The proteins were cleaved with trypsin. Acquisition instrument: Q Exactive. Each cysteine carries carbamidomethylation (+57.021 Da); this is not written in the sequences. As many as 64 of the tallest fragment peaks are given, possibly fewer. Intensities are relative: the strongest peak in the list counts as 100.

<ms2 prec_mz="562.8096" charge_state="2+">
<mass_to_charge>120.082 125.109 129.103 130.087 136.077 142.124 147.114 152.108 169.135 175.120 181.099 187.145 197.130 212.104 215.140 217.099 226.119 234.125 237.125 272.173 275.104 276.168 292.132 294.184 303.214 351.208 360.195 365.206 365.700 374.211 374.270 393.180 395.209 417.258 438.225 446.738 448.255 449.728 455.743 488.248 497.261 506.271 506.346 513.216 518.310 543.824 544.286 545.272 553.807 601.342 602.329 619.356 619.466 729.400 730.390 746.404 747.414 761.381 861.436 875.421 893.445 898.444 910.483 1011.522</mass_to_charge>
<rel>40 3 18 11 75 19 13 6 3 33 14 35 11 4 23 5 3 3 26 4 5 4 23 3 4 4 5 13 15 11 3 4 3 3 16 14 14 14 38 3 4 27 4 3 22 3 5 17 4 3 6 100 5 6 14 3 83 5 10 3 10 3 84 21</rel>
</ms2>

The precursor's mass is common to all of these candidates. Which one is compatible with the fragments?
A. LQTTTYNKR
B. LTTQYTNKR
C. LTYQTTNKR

C: LTYQTTNKR. Matched ions (b and y): 5 for A, 9 for B and 11 for C.

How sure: near certain, 99%
Peaks accounted for:
- 136.08: imm(Y)
- 175.12: y1
- 187.15: a2
- 197.13: b2-H2O
- 215.14: b2
- 292.13: int YQ
- 303.21: y2
- 360.20: b3-H2O
- 365.21: y6-H2O²⁺
- 365.70: y6-NH3²⁺
- 374.21: y6²⁺
- 393.18: int TYQ
- 417.26: y3
- 446.74: y7-H2O²⁺
- 455.74: y7²⁺
- 488.25: b4-H2O
- 497.26: y8-H2O²⁺
- 518.31: y4
- 553.81: p-H2O²⁺
- 601.34: y5-H2O
- 602.33: y5-NH3
- 619.36: y5
- 729.40: y6-H2O
- 730.39: y6-NH3
- 747.41: y6
- 893.45: y7-NH3
- 910.48: y7
- 1011.52: y8